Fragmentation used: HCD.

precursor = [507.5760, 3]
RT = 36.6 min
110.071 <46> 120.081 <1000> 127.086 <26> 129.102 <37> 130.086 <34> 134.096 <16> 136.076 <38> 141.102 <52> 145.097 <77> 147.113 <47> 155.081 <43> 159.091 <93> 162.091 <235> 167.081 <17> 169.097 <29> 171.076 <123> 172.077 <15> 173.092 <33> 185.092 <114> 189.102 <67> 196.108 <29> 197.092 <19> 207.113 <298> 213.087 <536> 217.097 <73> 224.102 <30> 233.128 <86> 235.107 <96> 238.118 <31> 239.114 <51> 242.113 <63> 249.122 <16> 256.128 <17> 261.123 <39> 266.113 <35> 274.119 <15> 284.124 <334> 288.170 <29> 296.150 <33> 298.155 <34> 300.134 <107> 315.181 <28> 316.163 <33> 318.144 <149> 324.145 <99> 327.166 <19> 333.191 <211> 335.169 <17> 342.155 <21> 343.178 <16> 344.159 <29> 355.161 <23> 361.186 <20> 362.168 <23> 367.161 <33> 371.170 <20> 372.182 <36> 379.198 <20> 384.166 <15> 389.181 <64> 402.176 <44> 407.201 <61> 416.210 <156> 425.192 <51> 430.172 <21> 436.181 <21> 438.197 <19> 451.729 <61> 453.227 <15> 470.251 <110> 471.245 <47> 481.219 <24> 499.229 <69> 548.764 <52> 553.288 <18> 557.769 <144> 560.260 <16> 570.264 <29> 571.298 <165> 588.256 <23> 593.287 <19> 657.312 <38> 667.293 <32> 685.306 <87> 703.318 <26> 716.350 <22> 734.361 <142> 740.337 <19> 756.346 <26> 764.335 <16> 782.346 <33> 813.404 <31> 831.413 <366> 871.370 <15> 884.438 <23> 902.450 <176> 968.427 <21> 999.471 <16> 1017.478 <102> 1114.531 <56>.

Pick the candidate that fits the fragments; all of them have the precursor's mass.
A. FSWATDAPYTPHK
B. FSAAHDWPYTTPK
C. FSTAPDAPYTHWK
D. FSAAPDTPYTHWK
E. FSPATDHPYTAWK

C fits best.

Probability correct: 0.99
Identified fragments: imm. H = 110.071 | imm. F = 120.081 | y1-H2O = 129.102 | y1-NH3 = 130.086 | imm. Y = 136.076 | int. AP-CO = 141.102 | int. TA-CO = 145.097 | y1 = 147.113 | int. TA-H2O = 155.081 | imm. W = 159.091 | int. AP = 169.097 | int. TA = 173.092 | int. PD-CO = 185.092 | a2 = 207.113 | int. PD = 213.087 | b2-H2O = 217.097 | int. PY-CO = 233.128 | b2 = 235.107 | int. TH = 239.114 | int. PY = 261.123 | int. APD = 284.124 | int. HW-CO = 296.150 | y2-H2O = 315.181 | y2-NH3 = 316.163 | b3-H2O = 318.144 | int. HW = 324.145 | y2 = 333.191 | int. PYT-H2O = 344.159 | int. APDA = 355.161 | int. PYT = 362.168 | int. YTH-H2O = 384.166 | b4-H2O = 389.181 | int. YTH = 402.176 | y6-H2O^2+ = 407.201 | y6^2+ = 416.210 | int. THW = 425.192 | y7^2+ = 451.729 | y3-NH3 = 453.227 | y3 = 470.251 | int. PYTH = 499.229 | y9-H2O^2+ = 548.764 | y4-H2O = 553.288 | y9^2+ = 557.769 | y4 = 571.298 | int. YTHW = 588.256 | y10^2+ = 593.287 | int. PYTHW = 685.306 | y5-H2O = 716.350 | y5 = 734.361 | y6-H2O = 813.404 | y6 = 831.413 | y7-H2O = 884.438 | y7 = 902.450 | y8-H2O = 999.471 | y8 = 1017.478 | y9 = 1114.531